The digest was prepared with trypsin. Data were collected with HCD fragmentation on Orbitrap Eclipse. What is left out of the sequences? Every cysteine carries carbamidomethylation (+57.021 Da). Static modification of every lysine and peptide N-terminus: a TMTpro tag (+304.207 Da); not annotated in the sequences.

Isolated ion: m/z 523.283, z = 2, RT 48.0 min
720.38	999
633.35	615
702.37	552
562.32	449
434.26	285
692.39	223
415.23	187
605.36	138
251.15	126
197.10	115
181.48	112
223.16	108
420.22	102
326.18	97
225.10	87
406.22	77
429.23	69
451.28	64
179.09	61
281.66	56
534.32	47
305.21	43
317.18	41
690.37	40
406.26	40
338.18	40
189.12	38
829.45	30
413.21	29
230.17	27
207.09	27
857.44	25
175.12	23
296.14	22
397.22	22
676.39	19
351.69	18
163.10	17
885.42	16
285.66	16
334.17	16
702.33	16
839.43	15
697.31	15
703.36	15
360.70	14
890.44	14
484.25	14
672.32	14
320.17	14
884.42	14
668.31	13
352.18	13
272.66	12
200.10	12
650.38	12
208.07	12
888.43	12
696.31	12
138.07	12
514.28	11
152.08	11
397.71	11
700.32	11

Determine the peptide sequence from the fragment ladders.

The precursor ion (m/z 523.283, charge 2+) has a neutral mass of 1044.551 Da.

y series, C-terminal residue first, counted from water plus a proton (19.018):
y2 189.12: +170.10 = a gap that could be A + V, or G + L/I
y3 326.18: +137.06 = H
y4 413.21: +87.03 = S
y5 484.25: +71.04 = A
From the last y ion to the intact peptide (MH+): 561.31 = a gap that could be A + W, or C(+57.02) + P, or E + Q, after taking off the terminal +304.21

Reading from the N-terminal end, the b series starts at a proton (1.007):
b1 434.26: +433.25 = E with the terminal +304.21
b2 562.32: +128.06 = Q
b3 633.35: +71.03 = A
b4 720.38: +87.03 = S
b5 857.44: +137.06 = H
Step from the final b ion to the whole peptide (MH+ - H2O): 170.11 = a gap that could be A + V, or G + L/I

Together the steps give EQASH{170.10}, with each open stretch written as its mass.

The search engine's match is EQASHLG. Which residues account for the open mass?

LG accounts for the 170.10 gap (calc. 170.106).
Its calculated mass is 1044.552 Da, and the precursor gives 1044.551.

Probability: 95%
Matched peaks:
| m/z | ion |
|---|---|
| 189.12 | y2 |
| 326.18 | y3 |
| 413.21 | y4 |
| 484.25 | y5 |
| 434.26 | b1 |
| 562.32 | b2 |
| 633.35 | b3 |
| 720.38 | b4 |
| 857.44 | b5 |
| 429.23 | b5++ |
| 702.37 | b4-H2O |
| 703.36 | b4-NH3 |
| 839.43 | b5-H2O |
| 420.22 | b5-H2O++ |
| 406.26 | a1 |
| 534.32 | a2 |
| 605.36 | a3 |
| 692.39 | a4 |
| 829.45 | a5 |
| 514.28 | parent-H2O++ |
| 197.10 | SH-CO internal |
| 200.10 | QA internal |
| 207.09 | SH-H2O internal |
| 223.16 | HL-CO internal |
| 225.10 | SH internal |
| 251.15 | HL internal |
| 296.14 | ASH internal |
| 320.17 | SHL-H2O internal |
| 338.18 | SHL internal |
| 305.21 | tag ion |